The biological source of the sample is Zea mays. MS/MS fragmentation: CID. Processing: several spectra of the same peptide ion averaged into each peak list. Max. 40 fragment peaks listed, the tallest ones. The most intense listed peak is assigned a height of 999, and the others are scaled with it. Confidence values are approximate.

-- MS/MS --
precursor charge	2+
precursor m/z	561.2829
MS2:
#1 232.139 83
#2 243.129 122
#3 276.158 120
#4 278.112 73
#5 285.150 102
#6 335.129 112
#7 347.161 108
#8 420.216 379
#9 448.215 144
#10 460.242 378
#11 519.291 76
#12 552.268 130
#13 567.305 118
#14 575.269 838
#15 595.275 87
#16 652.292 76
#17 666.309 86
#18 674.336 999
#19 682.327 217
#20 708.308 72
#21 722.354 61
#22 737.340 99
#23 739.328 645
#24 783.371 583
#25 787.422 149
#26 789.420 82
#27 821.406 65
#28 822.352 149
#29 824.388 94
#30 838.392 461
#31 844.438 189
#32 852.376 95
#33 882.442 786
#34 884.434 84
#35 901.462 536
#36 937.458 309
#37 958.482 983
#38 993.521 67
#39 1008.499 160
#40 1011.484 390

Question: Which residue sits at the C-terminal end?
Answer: R = arginine.

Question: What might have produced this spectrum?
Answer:
1) YGGGLVDIDGR	99%

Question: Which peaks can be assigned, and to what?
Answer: 232.139 -> y2, 278.112 -> b3, 285.150 -> int GGGL, 335.129 -> b4, 347.161 -> y3, 420.216 -> a5, 448.215 -> b5, 460.242 -> y4, 552.268 -> precursor-H2O^2, 575.269 -> y5, 674.336 -> y6, 787.422 -> y7, 844.438 -> y8, 884.434 -> y9-NH3, 901.462 -> y9, 958.482 -> y10

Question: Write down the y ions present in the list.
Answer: y2, y3, y4, y5, y6, y7, y8, y9 and y10.

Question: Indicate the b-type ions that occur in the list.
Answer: b3, b4 and b5.

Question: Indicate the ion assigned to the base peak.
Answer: For m/z 674.336, the assignment is y6: the last 6 residues (VDIDGR), charge 1+.

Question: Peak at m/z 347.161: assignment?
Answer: m/z 347.161 is assigned as y3, that is, the last 3 residues (DGR), charge 1+.